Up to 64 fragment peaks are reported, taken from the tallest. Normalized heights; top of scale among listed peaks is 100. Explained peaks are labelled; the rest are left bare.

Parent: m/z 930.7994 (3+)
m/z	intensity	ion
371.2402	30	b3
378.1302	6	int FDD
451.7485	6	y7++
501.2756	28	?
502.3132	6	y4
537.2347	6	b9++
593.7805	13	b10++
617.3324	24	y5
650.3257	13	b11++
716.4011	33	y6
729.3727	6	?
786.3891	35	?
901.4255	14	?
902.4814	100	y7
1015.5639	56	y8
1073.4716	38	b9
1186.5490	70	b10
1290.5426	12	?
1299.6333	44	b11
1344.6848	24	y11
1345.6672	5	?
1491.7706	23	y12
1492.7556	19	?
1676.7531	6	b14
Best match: RLTPSNC(+57.02)DELLFDDVIWVDQAKR, probability 0.99
Precursor mass error: -1.5 ppm; Source protein: Arginine deiminase (arcA, Q88P52); Residues: 31-53; Neutral mass: 2789.376 Da

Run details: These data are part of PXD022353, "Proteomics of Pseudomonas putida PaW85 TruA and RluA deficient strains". The sample was obtained from Pseudomonas putida KT2440. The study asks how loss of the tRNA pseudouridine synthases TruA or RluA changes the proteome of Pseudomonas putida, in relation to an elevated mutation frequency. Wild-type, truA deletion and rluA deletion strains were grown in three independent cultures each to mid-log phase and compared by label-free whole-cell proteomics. The sample: strain: PaW85 (KT2440 isogenic); material: whole cells; genotype: wild type; medium: M9 glucose + casamino acids; time: mid-log phase. Proteins were proteolysed with trypsin. Spectra from LTQ Orbitrap XL.